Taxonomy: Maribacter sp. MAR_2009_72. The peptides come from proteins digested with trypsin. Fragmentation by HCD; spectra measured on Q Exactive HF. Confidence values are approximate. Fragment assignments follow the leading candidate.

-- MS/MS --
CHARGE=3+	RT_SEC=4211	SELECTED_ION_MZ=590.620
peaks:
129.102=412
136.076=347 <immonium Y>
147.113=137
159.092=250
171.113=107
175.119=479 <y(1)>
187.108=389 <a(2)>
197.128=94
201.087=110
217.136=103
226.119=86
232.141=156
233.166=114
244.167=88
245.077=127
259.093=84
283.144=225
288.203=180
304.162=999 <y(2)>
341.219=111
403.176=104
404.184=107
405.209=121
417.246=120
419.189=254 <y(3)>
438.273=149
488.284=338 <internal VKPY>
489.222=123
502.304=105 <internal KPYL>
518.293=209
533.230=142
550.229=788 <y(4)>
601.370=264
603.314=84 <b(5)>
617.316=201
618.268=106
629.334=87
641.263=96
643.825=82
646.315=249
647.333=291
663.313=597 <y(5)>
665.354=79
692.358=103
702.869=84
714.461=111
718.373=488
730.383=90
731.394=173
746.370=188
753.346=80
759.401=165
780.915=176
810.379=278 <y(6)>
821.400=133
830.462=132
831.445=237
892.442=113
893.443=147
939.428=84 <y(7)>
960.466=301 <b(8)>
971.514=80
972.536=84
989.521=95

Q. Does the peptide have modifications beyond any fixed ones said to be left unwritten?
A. None.

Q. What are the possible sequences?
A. DVKPYLDEFLMDER (99%)

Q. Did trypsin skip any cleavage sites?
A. Zero.

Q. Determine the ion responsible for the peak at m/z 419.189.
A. The m/z 419.189 peak is y(3), meaning the last 3 residues (DER), charge 1+.

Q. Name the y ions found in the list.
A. y1, y2, y3, y4, y5, y6 and y7.